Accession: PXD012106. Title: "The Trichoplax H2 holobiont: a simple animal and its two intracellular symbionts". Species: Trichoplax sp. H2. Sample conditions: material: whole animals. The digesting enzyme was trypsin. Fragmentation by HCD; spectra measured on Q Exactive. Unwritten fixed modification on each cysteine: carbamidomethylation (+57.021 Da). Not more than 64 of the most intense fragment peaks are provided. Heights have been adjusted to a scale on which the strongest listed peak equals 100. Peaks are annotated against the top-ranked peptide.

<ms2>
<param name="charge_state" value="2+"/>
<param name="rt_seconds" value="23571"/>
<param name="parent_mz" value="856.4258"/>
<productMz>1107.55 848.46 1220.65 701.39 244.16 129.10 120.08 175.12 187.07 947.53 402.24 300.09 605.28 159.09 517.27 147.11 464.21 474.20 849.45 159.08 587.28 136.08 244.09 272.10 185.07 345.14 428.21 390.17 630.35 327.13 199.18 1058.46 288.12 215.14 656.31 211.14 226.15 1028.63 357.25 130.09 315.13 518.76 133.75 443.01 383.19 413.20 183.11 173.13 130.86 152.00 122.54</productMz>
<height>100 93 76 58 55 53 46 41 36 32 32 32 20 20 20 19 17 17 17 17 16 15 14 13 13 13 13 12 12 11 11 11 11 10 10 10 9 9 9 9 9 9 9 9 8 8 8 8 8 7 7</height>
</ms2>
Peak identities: F immonium (120.08); b2 (159.08); y1 (175.12); int GE (187.07); int GEG (244.09); b3 (288.12); b4-H2O (327.13); b4 (345.14); y3 (402.24); b5-H2O (474.20); y4 (517.27); b6-H2O (587.28); b6 (605.28); y5 (630.35); y6 (701.39); y7 (848.46); y8 (947.53); y9 (1107.55); y10 (1220.65)
Top candidate: TGEGFLCVFALDNLR
ID confidence: 0.99
Monoisotopic mass: 1710.8399 Da; Error: -1.7 ppm